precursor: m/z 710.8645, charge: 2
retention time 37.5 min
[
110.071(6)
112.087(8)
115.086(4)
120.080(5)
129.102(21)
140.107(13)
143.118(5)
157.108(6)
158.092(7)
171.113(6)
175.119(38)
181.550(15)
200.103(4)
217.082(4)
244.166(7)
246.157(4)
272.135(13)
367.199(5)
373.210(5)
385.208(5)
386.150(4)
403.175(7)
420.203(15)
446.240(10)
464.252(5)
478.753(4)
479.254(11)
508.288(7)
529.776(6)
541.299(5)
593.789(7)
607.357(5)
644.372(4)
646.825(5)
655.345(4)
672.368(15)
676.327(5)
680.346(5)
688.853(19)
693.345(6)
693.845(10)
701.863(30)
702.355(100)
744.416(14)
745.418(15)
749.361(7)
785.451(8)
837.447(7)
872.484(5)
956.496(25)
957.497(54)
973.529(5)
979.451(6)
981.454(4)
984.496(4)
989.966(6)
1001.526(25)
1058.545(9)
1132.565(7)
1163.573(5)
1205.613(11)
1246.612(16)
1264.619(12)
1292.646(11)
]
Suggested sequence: RTK[Propionyl]TEISEMNR, 90%
Elemental formula: C57H101N19O21S | Theoretical neutral mass: 1419.7140 Da | Precursor mass error: +0.3 ppm | Bonds covered: 9 of 10 | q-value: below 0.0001 | Protein match: Keratin, type II cytoskeletal 8 (KRT8, P05787) | Measured neutral mass: 1419.714 Da | Residues the ladder does not order: T4-E5
Annotation: y1 (175.119), y3 (420.203), y6 (749.361), y8 (979.451), y9 (1163.573), y10 (1264.619), b5 (672.368), b6 (785.451), b7 (872.484), b8 (1001.526), b9 (1132.565), b10 (1246.612), y1-18 (157.108), y1-17 (158.092), y2-17 (272.135), y3-17 (403.175), b5-17 (655.345), b8-17 (984.496), a5 (644.372), a8 (973.529), precursor-18^2+ (701.863), precursor-17^2+ (702.355), internal SE (217.082), imm(R-17) (112.087)

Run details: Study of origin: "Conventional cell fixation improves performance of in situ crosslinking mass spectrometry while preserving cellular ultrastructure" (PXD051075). Species in the dataset: Escherichia coli and Homo sapiens. Conditions of this sample: strain: A549; material: cells; treatment: 4% formaldehyde fixation; dose: 1 mM labeling reagent; time: 30 min labeling; medium: Ham's F-12K with 10% FBS. Protease: trypsin. These are HCD spectra acquired on Orbitrap Eclipse.